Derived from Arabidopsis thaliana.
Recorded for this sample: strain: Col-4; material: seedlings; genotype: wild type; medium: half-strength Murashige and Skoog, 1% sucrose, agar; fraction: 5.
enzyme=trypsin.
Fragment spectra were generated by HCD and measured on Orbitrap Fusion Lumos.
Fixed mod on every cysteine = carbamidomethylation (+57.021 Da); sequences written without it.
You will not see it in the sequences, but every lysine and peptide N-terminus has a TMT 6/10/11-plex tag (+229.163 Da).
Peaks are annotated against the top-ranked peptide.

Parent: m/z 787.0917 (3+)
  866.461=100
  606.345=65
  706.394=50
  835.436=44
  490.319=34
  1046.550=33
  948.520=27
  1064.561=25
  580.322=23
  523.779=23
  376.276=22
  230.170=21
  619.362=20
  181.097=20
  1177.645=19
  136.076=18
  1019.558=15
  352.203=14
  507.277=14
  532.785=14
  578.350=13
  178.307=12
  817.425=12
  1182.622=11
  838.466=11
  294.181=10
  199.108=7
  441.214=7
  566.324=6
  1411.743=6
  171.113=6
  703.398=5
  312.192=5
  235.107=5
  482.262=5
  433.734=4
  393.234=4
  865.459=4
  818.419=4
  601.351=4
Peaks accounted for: y1 +K at 376.276, y2 +N at 490.319, y3 +E at 619.362, y4 +S at 706.394, y5 +E at 835.436, y6 +I at 948.520, y7 +A at 1019.558, y8 +Y at 1182.622, b1 +Y at 393.234, b2 +N at 507.277, b3 +V at 606.345, b4 +P at 703.398, b5 +Y at 866.461, b7 +PT at 1064.561, b8 +L at 1177.645, b10 +YA at 1411.743, y3-18 at 601.351, y5-18 at 817.425, b7-18 at 1046.550, a3 at 578.350, a5 at 838.466, int(PT-28) at 171.113, int(PT-18) at 181.097, int(PT) at 199.108, int(YA) at 235.107, int(PTL-18) at 294.181, int(PTL) at 312.192, immonium Y at 136.076, tag ion at 230.170
Sequences that fit:
1) YNVPYPTLYAIESENK (firm, 99%)
Modifications: only the fixed ones | Error: +0.8 ppm | Share of listed intensity explained: 84% | Order taken from the database: P6-T7